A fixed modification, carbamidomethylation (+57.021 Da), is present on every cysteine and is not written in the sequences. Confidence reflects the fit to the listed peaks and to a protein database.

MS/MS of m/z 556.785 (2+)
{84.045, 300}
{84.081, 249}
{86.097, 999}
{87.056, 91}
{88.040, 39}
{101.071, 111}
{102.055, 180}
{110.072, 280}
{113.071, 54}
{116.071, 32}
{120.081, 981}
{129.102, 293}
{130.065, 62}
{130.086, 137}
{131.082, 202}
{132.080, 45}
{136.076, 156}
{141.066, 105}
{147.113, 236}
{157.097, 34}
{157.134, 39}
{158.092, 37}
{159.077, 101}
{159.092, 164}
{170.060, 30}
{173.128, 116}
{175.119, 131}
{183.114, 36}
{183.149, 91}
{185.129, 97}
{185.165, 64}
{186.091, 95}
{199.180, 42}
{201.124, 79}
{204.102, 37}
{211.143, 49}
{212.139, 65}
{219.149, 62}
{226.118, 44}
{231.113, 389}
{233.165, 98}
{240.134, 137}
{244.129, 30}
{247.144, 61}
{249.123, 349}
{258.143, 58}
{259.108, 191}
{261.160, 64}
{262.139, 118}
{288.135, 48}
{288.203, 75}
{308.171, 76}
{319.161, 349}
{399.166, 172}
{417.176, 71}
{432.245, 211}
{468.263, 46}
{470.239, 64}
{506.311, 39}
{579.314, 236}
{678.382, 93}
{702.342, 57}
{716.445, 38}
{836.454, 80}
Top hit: EFGTVFLGDK (confidence 99%)
Modified residues: none
Formula: C52H77N11O16
Calculated monoisotopic mass: 1111.5550 Da
Share of listed intensity explained: 69%
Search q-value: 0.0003
Order not shown by the fragments: E1-F2, G3-T4
Marked peaks: imm(L/I) at 86.097, imm(F) at 120.081, y3 at 319.161, a2 at 249.123, imm(E-H2O) at 84.045, y1-H2O at 129.102, imm(K-NH3) at 84.081, y5 at 579.314, y1 at 147.113, y4 at 432.245, internal GT-CO at 131.082, b2-H2O at 259.108, a1 at 102.055, internal GTV-H2O at 240.134, y1-NH3 at 130.086, y2 at 262.139, internal TV-CO at 173.128, internal GT-H2O at 141.066, internal GT at 159.077, internal FL-CO at 233.165, y6 at 678.382, y8 at 836.454, internal TV at 201.124, b4-H2O at 417.176, internal FL at 261.160, internal VF-CO at 219.149, internal VF at 247.144, internal GTV at 258.143, imm(D) at 88.040, internal TV-H2O at 183.114, y2-H2O at 244.129

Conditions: The enzyme used for digestion was trypsin. For these spectra the fragmentation method was HCD.